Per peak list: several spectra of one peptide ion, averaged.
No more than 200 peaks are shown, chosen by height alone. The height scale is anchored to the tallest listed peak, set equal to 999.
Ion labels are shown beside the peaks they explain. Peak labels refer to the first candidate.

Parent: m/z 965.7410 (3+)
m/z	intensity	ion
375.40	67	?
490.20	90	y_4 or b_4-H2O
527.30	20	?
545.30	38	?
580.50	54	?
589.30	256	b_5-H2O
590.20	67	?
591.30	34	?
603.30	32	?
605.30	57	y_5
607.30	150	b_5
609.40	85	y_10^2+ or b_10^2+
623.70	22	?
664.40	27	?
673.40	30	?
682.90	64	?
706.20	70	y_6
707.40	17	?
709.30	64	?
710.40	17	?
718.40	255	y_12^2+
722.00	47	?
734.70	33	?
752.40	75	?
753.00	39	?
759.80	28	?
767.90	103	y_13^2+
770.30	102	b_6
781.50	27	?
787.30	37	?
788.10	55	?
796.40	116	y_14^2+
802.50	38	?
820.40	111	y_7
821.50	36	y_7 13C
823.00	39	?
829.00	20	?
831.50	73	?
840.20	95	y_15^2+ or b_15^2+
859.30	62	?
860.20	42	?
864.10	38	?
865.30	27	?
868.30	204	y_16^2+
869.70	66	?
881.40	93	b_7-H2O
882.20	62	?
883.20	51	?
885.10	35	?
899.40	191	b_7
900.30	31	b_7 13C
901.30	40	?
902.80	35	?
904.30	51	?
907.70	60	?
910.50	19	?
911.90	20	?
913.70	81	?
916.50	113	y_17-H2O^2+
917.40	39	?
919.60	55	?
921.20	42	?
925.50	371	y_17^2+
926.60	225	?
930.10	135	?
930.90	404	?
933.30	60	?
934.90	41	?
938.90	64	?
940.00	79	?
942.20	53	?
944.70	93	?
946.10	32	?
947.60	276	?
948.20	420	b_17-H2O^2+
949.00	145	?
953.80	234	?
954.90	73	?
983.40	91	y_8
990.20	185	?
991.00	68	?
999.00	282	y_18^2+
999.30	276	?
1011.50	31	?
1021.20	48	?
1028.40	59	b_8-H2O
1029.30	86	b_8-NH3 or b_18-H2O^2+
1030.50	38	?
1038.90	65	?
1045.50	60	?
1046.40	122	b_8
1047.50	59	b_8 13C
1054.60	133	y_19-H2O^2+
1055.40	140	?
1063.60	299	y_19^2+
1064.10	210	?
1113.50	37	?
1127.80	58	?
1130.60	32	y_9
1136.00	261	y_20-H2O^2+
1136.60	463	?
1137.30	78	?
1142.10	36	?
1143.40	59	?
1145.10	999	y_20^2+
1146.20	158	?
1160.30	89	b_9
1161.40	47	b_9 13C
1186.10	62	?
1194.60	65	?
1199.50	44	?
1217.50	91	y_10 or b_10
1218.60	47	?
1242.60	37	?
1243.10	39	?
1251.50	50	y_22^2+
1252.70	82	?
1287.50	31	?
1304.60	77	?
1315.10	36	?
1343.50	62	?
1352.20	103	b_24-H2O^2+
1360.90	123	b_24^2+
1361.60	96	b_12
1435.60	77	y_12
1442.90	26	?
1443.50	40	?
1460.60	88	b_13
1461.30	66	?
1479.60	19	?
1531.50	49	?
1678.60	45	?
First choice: ETYNVYEFNGSGVAM(ox)SM(ox)YNTDDSIR (99%)
Modified residues: oxidation on M15 and oxidation on M17; Cleavages seen: 15 of 24; Taxon: Schizosaccharomyces pombe; Residues whose order the peaks leave open: E1-Y3, N4-V5, G10-S11, A14-S16, D21-I24

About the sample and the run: The sample comes from Schizosaccharomyces pombe. Fragmentation type: CID. Fragment m/z values are accurate only to about 0.5.